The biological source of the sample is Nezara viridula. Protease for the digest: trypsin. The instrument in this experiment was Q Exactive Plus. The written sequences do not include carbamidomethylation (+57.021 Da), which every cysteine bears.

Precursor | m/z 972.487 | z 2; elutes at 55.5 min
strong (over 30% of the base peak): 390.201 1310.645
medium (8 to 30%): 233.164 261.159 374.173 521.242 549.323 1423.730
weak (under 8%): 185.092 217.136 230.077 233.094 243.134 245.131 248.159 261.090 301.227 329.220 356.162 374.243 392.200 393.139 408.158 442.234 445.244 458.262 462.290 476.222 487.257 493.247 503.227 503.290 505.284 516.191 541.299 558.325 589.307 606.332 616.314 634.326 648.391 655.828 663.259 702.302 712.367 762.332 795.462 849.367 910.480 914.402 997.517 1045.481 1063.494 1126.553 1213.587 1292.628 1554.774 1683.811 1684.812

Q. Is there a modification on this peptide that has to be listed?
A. None.

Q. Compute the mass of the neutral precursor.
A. 1942.959 Da, i.e. (m/z − 1.00728) × 2.

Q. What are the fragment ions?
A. 248.159: y(2) +TK, 462.290: y(4) +TL, 549.323: y(5) +S, 648.391: y(6) +V, 795.462: y(7) +F, 910.480: y(8) +D, 997.517: y(9) +S, 1126.553: y(10) +E, 1213.587: y(11) +S, 1310.645: y(12) +P, 655.828: y(12)^2, 1423.730: y(13) +L, 712.367: y(13)^2, 1554.774: y(14) +M, 1683.811: y(15) +E, 261.159: b(2) +FL, 390.201: b(3) +E, 521.242: b(4) +M, 634.326: b(5) +L, 1292.628: y(12)-H2O, 503.227: b(4)-H2O, 616.314: b(5)-H2O, 233.164: a(2), 493.247: a(4), 606.332: a(5), 185.092: int(PS), 217.136: int(ML-CO), 233.094: int(EM-CO), 243.134: int(LE), 245.131: int(ML), 261.090: int(EM), 356.162: int(LEM-H2O), 374.173: int(LEM), 487.257: int(LEML), 516.191: int(PSESD), 663.259: int(PSESDF), 1684.812: y(15) iso1

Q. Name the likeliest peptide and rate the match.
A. {"FLEMLPSESDFVSTLTK": "firm, 99%"}

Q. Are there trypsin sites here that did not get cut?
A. The peptide contains none.

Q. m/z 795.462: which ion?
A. m/z 795.462 corresponds to y(7), i.e. the last 7 residues (FVSTLTK), charge 1+.

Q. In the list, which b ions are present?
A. b2, b3, b4 and b5.

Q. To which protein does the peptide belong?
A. AP complex subunit beta (NEZAVI_LOCUS11717, A0A9P0MS76), residues 267 to 283.